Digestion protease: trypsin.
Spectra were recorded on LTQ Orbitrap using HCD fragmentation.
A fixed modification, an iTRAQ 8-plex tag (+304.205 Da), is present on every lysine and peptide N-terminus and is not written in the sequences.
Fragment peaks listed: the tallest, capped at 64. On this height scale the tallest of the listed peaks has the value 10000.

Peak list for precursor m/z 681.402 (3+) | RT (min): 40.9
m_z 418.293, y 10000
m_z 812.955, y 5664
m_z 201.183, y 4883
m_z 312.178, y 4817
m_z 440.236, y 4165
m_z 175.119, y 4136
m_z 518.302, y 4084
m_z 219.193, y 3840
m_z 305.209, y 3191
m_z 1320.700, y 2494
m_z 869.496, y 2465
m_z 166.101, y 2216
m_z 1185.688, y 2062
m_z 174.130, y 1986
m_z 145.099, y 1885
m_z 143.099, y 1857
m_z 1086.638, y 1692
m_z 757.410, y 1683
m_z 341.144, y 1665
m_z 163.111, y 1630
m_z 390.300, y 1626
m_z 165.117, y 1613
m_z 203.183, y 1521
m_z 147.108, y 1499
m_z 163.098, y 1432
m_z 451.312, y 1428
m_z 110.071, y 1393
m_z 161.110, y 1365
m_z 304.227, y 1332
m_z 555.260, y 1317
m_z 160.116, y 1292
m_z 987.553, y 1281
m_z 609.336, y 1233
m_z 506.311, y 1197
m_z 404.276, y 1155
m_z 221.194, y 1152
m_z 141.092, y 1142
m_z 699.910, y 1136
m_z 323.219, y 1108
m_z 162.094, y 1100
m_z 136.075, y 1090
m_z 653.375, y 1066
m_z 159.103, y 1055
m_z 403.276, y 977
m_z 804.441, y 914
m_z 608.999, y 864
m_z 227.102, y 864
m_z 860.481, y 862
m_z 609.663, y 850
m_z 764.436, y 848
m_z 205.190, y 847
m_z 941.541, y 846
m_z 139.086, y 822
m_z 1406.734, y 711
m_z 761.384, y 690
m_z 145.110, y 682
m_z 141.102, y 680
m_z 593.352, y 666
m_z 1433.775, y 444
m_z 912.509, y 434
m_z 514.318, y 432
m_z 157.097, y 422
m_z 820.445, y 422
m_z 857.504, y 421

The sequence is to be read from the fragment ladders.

The precursor at m/z 681.402, charge 3+, has a neutral mass of 2041.184 Da.

From a start of water plus a proton (19.018), the y ions read from the C-terminal end:
y1 175.119: +156.101 = R
y2 312.178: +137.059 = H
y3 440.236: +128.058 = Q
y4 555.260: +115.024 = D
y5 987.553: +432.293 = K(+304.21)
y6 1086.638: +99.085 = V
y7 1185.688: +99.050 = V
How far from the last y ion to MH+? 856.50 = residues left unassigned

The b series is read from the N-terminus and starts from a proton (1.007):
b1 418.293: +417.286 = L/I with the terminal +304.21
b 857.504: +439.211 = residues left unassigned

Partial sequence: L[439.211 Da]VVKDQHR. L is written for L/I.

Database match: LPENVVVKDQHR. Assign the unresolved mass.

439.211 = PENV (calculated 439.207)
The whole peptide comes to 2041.189 Da, against 2041.184 measured.

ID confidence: 99%
Peak assignments: immonium H (110.071), y(1) (175.119), y(2) (312.178), int. PEN (341.144), a(1) (390.300), b(1) (418.293), y(3) (440.236), y(4) (555.260), y(7)^2+ (593.352), y(9)^2+ (699.910), y(10)^2+ (764.436), y(11)-NH3^2+ (804.441), y(11)^2+ (812.955), b(5) (857.504), y(5) (987.553), y(6) (1086.638), y(7) (1185.688)